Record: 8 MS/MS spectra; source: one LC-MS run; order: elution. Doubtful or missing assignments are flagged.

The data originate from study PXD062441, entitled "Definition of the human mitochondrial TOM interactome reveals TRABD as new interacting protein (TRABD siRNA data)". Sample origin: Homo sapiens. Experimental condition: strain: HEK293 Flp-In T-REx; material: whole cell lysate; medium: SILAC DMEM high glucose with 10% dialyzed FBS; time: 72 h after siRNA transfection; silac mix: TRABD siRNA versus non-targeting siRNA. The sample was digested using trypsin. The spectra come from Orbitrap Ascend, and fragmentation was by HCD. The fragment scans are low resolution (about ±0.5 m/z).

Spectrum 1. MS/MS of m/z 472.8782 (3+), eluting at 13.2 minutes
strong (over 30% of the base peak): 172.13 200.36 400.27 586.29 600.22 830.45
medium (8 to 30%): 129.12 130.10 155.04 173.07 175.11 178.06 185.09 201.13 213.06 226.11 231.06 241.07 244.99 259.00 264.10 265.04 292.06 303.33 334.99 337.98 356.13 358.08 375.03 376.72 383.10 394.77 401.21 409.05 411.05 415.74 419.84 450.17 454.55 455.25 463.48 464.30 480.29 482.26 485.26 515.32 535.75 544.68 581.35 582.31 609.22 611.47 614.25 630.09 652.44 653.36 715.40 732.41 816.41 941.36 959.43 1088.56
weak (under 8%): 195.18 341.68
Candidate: (+57.02)-AAEEEDEADPKR [0.80]
Precursor neutral mass: 1415.613 Da
Peak labels:
129.12	b1
172.13	a2
175.11	y1
303.33	y2
400.27	y3
401.21	y3 isotope
415.74	y7++
480.29	y8++
515.32	y4
544.68	y9++
586.29	y5
600.22	y10-H2O++
609.22	y10++
715.40	y6
830.45	y7
959.43	y8
1088.56	y9

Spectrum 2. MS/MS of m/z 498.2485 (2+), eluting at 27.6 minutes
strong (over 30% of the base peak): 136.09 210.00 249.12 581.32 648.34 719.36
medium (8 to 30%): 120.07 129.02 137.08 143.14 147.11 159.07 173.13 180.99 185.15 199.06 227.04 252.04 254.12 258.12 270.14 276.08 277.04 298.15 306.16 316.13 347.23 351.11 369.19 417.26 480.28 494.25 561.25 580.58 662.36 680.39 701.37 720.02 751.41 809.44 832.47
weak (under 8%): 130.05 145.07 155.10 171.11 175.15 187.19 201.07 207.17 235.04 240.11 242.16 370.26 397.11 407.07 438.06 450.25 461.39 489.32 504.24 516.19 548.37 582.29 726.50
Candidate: YLASGSFDK(+8.01) [0.99]
Monoisotopic mass: 994.4851 Da
Error: -2.7 ppm
Bonds covered: 8 of 8
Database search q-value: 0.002
Precursor neutral mass: 994.482 Da
Peak labels:
120.07	imm F
155.10	y1
249.12	a2
270.14	y2
277.04	b2
417.26	y3
489.32	p-H2O++
504.24	y4
561.25	y5
648.34	y6
701.37	y7-H2O
719.36	y7
726.50	b7
832.47	y8

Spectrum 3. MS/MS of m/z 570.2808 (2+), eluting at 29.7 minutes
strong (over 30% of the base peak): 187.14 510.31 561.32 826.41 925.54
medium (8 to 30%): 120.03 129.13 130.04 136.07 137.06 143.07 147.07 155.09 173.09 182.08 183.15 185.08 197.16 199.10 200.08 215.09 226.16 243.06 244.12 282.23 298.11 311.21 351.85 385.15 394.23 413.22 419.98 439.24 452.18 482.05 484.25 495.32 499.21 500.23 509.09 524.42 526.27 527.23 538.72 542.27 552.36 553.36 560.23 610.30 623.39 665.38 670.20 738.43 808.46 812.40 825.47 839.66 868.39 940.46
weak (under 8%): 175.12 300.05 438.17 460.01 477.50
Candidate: QADSDIPLDR(+10.01) [0.99]
Monoisotopic mass: 1138.5494 Da
Error: -2.1 ppm
Bonds covered: 8 of 9
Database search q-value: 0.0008
Precursor neutral mass: 1138.547 Da
Peak labels:
182.08	b2-H2O
185.08	y1
200.08	b2
298.11	b3-NH3
300.05	y2
385.15	b4-NH3
413.22	y3
499.21	b5-H2O
500.23	b5-H2O isotope
510.31	y4
561.32	p-H2O++
623.39	y5
738.43	y6
808.46	y7-NH3
825.47	y7
940.46	y8

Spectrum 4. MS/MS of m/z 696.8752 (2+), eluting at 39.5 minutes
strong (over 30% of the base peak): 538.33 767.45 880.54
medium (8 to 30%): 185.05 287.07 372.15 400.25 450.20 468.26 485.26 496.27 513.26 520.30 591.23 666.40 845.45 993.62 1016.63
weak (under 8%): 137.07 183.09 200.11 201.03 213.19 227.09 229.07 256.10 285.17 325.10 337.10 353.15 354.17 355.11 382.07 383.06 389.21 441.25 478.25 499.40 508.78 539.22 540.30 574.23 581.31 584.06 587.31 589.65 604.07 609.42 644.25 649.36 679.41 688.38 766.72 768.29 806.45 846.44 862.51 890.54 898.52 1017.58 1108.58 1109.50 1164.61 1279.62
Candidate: LDGNLLTQPGQAR(+10.01) [0.99]
Monoisotopic mass: 1391.7396 Da
Error: -2.7 ppm
Bonds covered: 10 of 12
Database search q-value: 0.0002
Precursor neutral mass: 1391.736 Da
Peak labels:
185.05	y1
229.07	b2
256.10	y2
372.15	a4
400.25	b4
441.25	y4
485.26	a5
496.27	b5-NH3
513.26	b5
520.30	y5-H2O
538.33	y5
539.22	y5 isotope
609.42	b6-NH3
649.36	y6-NH3
666.40	y6
767.45	y7
768.29	y7 isotope
862.51	y8-H2O
880.54	y8
993.62	y9
1164.61	y11
1279.62	y12

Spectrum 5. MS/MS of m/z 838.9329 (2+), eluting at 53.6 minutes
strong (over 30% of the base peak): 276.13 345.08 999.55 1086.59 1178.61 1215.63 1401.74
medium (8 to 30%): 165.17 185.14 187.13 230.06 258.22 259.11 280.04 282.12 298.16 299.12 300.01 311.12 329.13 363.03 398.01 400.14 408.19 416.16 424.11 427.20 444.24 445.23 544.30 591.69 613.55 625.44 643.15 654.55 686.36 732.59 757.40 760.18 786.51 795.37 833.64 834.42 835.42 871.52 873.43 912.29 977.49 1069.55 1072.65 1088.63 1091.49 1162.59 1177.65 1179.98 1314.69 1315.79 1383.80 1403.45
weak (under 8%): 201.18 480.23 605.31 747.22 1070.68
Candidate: FQSVESGANNVVFIR(+10.01) [0.99]
Monoisotopic mass: 1675.8557 Da
Error: -2.7 ppm
Bonds covered: 10 of 14
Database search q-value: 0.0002
Precursor neutral mass: 1675.851 Da
Peak labels:
185.14	y1
259.11	b2-NH3
276.13	b2
298.16	y2
345.08	b3-H2O
363.03	b3
444.24	b4-H2O
445.23	y3 or b4-NH3
544.30	y4
625.44	y5-H2O
757.40	y6
871.52	y7
999.55	y9
1069.55	y10-NH3
1070.68	y10-NH3 isotope
1086.59	y10
1215.63	y11
1314.69	y12
1315.79	y12 isotope
1401.74	y13

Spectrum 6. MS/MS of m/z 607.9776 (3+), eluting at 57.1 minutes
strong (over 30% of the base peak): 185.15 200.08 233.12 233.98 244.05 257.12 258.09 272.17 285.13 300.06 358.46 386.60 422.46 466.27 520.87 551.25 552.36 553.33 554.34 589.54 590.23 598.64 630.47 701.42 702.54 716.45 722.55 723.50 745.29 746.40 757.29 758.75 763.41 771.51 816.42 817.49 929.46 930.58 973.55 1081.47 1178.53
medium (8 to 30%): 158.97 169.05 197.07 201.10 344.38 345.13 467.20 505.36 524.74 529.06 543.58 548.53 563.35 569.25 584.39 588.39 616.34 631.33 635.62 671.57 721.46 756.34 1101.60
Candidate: no reliable match
Precursor neutral mass: 1820.911 Da

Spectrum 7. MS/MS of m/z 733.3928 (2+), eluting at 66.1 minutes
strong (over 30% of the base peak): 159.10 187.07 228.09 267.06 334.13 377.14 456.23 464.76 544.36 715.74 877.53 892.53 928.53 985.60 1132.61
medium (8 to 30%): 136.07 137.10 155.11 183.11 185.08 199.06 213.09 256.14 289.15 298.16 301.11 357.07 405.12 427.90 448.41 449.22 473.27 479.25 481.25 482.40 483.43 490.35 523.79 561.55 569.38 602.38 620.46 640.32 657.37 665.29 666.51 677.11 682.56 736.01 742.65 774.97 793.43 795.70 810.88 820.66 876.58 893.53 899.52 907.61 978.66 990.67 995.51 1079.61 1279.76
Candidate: SVFFGPDFITVTK(+8.01) [0.99]
Monoisotopic mass: 1464.7744 Da
Error: -2.3 ppm
Bonds covered: 8 of 12
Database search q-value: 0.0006
Precursor neutral mass: 1464.771 Da
Peak labels:
155.11	y1
159.10	a2
187.07	b2
256.14	y2
334.13	b3
456.23	y4
464.76	y8++
481.25	b4
569.38	y5
640.32	y11++
928.53	y8
985.60	y9
1132.61	y10
1279.76	y11

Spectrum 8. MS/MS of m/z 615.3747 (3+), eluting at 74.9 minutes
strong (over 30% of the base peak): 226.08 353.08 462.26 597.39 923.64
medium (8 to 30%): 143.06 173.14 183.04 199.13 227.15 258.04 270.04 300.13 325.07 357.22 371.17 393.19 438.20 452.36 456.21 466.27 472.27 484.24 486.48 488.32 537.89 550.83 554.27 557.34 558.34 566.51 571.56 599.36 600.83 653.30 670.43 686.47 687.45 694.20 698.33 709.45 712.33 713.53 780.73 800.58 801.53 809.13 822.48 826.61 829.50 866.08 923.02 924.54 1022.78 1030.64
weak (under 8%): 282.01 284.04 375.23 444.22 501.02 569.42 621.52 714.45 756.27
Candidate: EQLIIPQVPLFNILAK(+8.01) [0.99]
Monoisotopic mass: 1843.1063 Da
Error: -2.2 ppm
Bonds covered: 10 of 15
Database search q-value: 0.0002
Precursor neutral mass: 1843.102 Da
Peak labels:
226.08	y2
258.04	b2
357.22	y6++
371.17	b3
452.36	y4
462.26	y8++
466.27	b4-H2O
484.24	b4
501.02	b9-H2O++
557.34	b10-H2O++
566.51	b10++ or y5
569.42	a5
597.39	b5
713.53	y6
822.48	b7
826.61	y7
923.64	y8
924.54	y8 isotope
1022.78	y9